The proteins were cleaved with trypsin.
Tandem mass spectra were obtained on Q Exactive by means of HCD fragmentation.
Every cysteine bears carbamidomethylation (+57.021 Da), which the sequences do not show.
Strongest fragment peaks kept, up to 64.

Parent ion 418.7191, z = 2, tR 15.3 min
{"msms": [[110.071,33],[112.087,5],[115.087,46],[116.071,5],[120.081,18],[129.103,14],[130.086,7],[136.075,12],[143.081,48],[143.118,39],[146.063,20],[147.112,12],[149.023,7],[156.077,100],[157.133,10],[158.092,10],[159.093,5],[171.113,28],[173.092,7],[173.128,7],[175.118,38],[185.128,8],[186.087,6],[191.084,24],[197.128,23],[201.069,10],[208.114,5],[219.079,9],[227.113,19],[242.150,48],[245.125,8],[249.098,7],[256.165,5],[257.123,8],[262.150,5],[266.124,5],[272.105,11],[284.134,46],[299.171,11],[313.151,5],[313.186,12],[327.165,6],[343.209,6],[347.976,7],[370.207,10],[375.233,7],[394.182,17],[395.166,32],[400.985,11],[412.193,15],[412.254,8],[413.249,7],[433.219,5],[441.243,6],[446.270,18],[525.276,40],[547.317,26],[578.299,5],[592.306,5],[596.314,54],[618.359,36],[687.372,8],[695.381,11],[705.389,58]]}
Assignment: MSATALSR - secure
Calculated monoisotopic mass: 835.4222 Da
Explained intensity: 24%
Neutral mass: 835.424 Da
Marked peaks:
ion	m/z
R-NH3 immonium	112.087
y1-NH3	158.092
y1	175.118
a2	191.084
b2-H2O	201.069
b2	219.079
y2-NH3	245.125
y2	262.150
b3-H2O	272.105
y3	375.233
y4	446.270
y5	547.317
y6	618.359
y7-H2O	687.372
y7	705.389